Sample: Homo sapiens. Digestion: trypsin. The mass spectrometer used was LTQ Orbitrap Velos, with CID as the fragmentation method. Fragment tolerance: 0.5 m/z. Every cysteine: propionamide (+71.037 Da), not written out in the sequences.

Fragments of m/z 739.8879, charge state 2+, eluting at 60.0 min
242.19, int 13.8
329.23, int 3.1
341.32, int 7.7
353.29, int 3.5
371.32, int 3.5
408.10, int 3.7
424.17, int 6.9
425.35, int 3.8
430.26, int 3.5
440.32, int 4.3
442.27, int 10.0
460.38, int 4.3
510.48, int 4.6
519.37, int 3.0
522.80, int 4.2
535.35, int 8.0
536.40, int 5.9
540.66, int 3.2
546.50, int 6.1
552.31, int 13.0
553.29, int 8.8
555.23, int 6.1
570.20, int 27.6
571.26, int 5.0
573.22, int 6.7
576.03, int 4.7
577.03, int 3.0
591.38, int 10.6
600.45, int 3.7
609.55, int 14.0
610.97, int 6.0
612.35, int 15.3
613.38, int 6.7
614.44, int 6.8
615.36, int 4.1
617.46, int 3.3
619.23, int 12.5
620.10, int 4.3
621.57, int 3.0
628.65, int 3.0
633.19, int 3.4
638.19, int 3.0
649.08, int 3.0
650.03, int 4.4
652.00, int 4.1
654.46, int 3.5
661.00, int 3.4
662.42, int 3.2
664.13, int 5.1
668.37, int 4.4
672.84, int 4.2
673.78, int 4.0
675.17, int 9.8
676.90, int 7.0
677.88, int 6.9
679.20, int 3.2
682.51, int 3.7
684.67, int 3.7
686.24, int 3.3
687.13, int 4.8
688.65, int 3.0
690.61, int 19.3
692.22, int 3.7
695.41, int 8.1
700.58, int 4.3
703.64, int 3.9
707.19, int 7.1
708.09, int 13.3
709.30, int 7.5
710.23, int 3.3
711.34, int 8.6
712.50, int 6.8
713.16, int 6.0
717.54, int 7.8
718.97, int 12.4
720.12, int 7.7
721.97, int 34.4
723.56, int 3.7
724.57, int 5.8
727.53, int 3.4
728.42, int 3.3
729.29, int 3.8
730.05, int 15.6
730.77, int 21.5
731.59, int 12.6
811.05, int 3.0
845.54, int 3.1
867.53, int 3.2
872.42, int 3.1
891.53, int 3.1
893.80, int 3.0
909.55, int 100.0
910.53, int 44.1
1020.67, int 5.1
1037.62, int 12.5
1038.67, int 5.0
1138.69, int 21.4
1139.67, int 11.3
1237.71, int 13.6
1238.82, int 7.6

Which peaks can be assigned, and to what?
555.23 [y4]; 612.35 [y5 +G]; 711.34 [y6 +V]; 909.55 [y8 +PT]; 1037.62 [y9 +Q]; 1138.69 [y10 +T]; 1237.71 [y11 +V]; 619.23 [y11++]; 242.19 [b2 +LQ]; 341.32 [b3 +V]; 442.27 [b4 +T]; 867.53 [b8]; 891.53 [y8-H2O]; 552.31 [b5-H2O]; 570.20 [b5 or y10++]; 730.77 [precursor-H2O++]; 613.38 [y5 13C]; 910.53 [y8 13C]; 1038.67 [y9 13C]; 1139.67 [y10 13C]; 1238.82 [y11 13C]

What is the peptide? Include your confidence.
LQVTQPTVGM(ox)NFK
P(correct): 99%

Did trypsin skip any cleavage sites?
No missed sites.

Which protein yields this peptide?
Small ribosomal subunit protein eS17 (RPS17, P08708), residues 117 to 129.

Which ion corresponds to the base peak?
Peak at m/z 909.55, assigned y8: the last 8 residues (PTVGMNFK), charge 1+.